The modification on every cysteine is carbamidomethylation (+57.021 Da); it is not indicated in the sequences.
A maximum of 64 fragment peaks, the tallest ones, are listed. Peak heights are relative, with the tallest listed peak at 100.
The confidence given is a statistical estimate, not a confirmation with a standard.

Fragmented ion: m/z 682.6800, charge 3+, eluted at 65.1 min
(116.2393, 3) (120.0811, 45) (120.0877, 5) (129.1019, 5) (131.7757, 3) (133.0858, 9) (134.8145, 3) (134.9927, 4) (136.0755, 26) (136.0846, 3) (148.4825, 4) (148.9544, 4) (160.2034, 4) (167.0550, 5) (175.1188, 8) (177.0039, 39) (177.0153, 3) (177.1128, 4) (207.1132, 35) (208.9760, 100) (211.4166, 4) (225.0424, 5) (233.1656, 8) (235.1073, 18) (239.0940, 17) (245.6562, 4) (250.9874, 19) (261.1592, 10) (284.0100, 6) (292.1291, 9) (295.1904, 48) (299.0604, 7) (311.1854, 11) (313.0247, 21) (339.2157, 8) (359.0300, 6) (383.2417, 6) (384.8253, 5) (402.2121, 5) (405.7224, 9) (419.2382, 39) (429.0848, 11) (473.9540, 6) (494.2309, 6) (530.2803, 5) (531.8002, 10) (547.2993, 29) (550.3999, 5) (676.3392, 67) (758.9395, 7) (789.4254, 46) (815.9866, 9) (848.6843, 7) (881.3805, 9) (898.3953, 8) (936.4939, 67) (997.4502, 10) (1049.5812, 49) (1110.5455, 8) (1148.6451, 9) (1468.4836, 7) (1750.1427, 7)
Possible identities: {"SFGVTENYVIFLEQPFR": "high"}
Matched intensity: 51%
Bonds covered: 10 of 16
Protein match: Beta,beta-carotene 15,15'-dioxygenase (BCO1, Q9HAY6)
Residues: 238-254
Taxon: Homo sapiens
Observed mass: 2045.018 Da
Stretches of unproven order: S1-F2, V4-Y8, P15-F16
Fragment annotation: 120.0811 = F immonium | 136.0755 = Y immonium | 175.1188 = y1 | 207.1132 = a2 | 233.1656 = IF-28 internal | 235.1073 = b2 | 261.1592 = IF internal | 292.1291 = b3 | 402.2121 = y3-17 | 419.2382 = y3 | 547.2993 = y4 | 676.3392 = y5 | 789.4254 = y6 | 898.3953 = b8 | 936.4939 = y7 | 1049.5812 = y8 | 1110.5455 = b10 | 1148.6451 = y9

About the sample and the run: Taxon: Homo sapiens. The peptide ions were fragmented by HCD.